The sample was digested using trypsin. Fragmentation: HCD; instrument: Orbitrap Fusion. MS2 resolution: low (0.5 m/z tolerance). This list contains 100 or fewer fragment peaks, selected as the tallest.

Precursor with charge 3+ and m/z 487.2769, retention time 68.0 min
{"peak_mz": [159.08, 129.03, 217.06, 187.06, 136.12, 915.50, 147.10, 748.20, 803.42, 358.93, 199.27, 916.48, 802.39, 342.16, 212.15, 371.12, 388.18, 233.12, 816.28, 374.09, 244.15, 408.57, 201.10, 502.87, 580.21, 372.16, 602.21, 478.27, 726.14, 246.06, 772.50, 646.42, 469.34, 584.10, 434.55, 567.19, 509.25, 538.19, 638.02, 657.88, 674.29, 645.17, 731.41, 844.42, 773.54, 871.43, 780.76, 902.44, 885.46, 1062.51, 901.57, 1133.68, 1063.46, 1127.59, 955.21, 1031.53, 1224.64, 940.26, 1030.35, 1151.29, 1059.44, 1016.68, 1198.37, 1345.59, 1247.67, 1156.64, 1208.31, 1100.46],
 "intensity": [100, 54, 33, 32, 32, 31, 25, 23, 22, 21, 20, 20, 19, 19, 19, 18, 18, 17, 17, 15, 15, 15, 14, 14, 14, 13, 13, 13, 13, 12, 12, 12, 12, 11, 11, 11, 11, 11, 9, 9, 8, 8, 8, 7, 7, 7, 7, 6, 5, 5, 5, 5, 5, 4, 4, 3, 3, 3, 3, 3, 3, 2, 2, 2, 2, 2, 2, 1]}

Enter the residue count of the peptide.
13 residues in total.

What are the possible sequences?
1) SVNPFLAEVDKLK (confidence 0.99)

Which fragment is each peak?
129.03 -> y1-H2O, 147.10 -> y1, 159.08 -> a2, 187.06 -> b2, 371.12 -> y3-NH3, 388.18 -> y3, 580.21 -> y10^2+, 602.21 -> y5, 731.41 -> y6, 802.39 -> y7, 915.50 -> y8, 916.48 -> y8 iso1, 1062.51 -> y9

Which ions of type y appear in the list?
y1, y3, y5, y6, y7, y8, y9 and y10.

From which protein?
Cytoskeleton-associated protein 5-A-like isoform X1 (LOC108715250, A0A8J1KHR5), residues 473 to 485 (other genes whose proteins hold it: 3).